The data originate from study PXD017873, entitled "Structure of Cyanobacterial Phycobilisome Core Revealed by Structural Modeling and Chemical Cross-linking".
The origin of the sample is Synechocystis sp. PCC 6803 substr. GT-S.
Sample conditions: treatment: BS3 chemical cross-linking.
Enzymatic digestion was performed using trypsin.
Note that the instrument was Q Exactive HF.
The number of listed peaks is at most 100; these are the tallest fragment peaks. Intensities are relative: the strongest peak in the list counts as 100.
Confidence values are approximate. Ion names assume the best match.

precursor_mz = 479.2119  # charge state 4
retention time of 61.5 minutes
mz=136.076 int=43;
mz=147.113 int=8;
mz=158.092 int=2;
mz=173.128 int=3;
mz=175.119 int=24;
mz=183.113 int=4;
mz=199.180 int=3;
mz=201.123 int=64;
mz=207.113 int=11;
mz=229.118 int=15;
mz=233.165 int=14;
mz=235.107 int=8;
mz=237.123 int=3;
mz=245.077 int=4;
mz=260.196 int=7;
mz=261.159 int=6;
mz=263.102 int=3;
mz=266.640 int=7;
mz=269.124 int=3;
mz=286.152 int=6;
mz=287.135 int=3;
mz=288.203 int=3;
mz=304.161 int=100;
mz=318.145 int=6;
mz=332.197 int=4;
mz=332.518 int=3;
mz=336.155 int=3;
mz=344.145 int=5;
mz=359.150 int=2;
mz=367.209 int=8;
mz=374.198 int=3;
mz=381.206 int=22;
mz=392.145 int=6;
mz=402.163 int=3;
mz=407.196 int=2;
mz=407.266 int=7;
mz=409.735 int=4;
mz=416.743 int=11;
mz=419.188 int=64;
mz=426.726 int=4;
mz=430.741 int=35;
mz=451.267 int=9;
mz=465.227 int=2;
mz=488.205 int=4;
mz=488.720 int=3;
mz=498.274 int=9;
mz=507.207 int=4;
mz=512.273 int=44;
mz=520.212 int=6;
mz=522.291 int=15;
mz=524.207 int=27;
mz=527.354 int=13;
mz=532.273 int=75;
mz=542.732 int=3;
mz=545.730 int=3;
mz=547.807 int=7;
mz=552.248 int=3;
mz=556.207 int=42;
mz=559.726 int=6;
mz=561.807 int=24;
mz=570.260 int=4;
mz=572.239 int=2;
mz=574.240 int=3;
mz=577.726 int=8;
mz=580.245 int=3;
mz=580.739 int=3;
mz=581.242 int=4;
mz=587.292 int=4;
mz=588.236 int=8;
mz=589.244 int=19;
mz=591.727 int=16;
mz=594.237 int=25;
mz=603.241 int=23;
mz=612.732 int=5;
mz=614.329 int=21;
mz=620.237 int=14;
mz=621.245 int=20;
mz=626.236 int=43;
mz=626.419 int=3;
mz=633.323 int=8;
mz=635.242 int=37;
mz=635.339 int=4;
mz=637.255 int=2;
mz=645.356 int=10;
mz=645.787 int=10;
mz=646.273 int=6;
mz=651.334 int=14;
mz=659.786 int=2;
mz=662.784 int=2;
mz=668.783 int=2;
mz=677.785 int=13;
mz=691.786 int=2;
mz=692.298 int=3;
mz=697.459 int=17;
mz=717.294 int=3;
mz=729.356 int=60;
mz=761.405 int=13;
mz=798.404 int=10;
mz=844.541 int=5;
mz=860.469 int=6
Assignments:
  304.161 y2
  532.273 y4
  419.188 y3
  136.076 immonium Y
  175.119 y1
  207.113 a2
  645.356 y5
  235.107 b2
  266.640 y4++
  286.152 y2-H2O
  318.145 b3-H2O
  570.260 b5
  552.248 b5-H2O
  287.135 y2-NH3
  336.155 b3
  402.163 y3-NH3
  542.732 y10++
  717.294 b6
  158.092 y1-NH3
Candidates, best first:
1. YATYAM[Oxidation]LAGDASILDER + a calcium ion in place of two protons (+37.947 Da) (site open) [probable, 90%]
Protein: Allophycocyanin beta chain (apcB, Q01952)
Protein positions: 91-107